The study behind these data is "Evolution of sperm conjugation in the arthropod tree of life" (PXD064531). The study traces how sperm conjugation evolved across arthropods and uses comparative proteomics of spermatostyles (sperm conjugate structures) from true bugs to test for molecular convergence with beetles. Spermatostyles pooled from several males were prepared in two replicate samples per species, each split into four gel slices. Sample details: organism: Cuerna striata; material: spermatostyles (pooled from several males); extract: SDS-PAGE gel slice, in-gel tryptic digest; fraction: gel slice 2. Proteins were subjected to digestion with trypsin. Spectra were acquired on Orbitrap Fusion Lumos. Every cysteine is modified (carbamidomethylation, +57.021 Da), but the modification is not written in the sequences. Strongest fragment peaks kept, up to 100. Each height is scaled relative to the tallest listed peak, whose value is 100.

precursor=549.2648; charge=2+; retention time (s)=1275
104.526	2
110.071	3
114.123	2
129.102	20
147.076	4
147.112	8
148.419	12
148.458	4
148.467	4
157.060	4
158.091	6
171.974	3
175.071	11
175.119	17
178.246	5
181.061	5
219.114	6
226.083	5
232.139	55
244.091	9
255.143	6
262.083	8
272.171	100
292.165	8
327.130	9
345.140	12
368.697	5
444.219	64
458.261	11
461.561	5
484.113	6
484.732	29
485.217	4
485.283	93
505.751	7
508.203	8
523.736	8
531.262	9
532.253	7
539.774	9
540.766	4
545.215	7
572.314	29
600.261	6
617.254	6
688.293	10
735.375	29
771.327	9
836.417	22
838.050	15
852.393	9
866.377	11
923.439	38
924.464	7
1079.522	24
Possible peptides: {"SSSTYKPDGR": "99%"}
Modified residues: none
Formula: C45H72N14O18
Calculated mass: 1096.5149 Da
Precursor mass error: +0.1 ppm
Share of listed intensity explained: 34%
Cleavages seen: 8 of 9
Measured neutral mass: 1096.515 Da
Peaks accounted for:
| m/z | ion |
|---|---|
| 175.119 | y1 |
| 232.139 | y2 |
| 444.219 | y4 |
| 572.314 | y5 |
| 735.375 | y6 |
| 836.417 | y7 |
| 505.751 | y9^2 |
| 175.071 | b2 |
| 158.091 | y1-NH3 |
| 157.060 | b2-H2O |
| 244.091 | b3-H2O |
| 345.140 | b4-H2O |
| 508.203 | b5-H2O |
| 147.076 | a2 |